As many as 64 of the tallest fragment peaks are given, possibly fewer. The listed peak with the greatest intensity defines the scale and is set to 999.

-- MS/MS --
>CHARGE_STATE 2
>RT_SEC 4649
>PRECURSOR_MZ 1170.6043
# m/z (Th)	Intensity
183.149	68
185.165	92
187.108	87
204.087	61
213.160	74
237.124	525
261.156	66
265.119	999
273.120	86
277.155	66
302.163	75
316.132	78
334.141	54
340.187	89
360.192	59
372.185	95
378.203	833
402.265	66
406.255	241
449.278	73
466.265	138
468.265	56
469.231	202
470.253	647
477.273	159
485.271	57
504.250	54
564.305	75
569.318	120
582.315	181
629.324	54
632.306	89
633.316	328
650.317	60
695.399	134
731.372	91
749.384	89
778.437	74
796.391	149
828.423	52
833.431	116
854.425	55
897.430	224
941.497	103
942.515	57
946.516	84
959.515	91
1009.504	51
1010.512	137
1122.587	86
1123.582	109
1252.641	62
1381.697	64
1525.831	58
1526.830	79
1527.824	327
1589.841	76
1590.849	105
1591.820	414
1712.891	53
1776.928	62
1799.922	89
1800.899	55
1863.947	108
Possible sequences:
1. TYLVSGQPLEEIITYYPAM[+15.9949]K[+8.0142], probability 99%
Elemental formula: C102[13C]6H166N20[15N]2O33S | Theoretical neutral mass: 2339.1850 Da | Precursor error: +3.8 ppm | Explained intensity: 78% | Bond coverage: 12 of 19 | Source protein: Prostaglandin E synthase 2 (PTGES2, Q9H7Z7) | Position in protein: 174-193 | Protein's organism: Homo sapiens | Neutral mass: 2339.194 Da
Labelled peaks: [(302.163, "y2"), (470.253, "y4"), (633.316, "y5"), (897.430, "y7"), (1010.512, "y8"), (1252.641, "y10"), (1381.697, "y11"), (1591.820, "y13"), (1863.947, "y16"), (265.119, "b2"), (378.203, "b3"), (477.273, "b4"), (564.305, "b5"), (749.384, "b7"), (959.515, "b9"), (406.255, "y4-64"), (569.318, "y5-64"), (833.431, "y7-64"), (946.516, "y8-64"), (1527.824, "y13-64"), (1712.891, "y15-64"), (360.192, "b3-18"), (731.372, "b7-18"), (828.423, "b8-18"), (237.124, "a2"), (449.278, "a4"), (185.165, "internal-LV-28"), (187.108, "internal-VS"), (213.160, "internal-LV"), (273.120, "internal-SGQ"), (277.155, "internal-YL"), (316.132, "internal-PAM[+15.9949]"), (340.187, "internal-PLE"), (372.185, "internal-VSGQ"), (469.231, "internal-PLEE"), (582.315, "internal-PLEEI"), (695.399, "internal-PLEEII")]

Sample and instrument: The sample analysed here came from Homo sapiens. Digestion of the proteins employed trypsin. Mass spectrometer Q Exactive Plus, fragmentation HCD.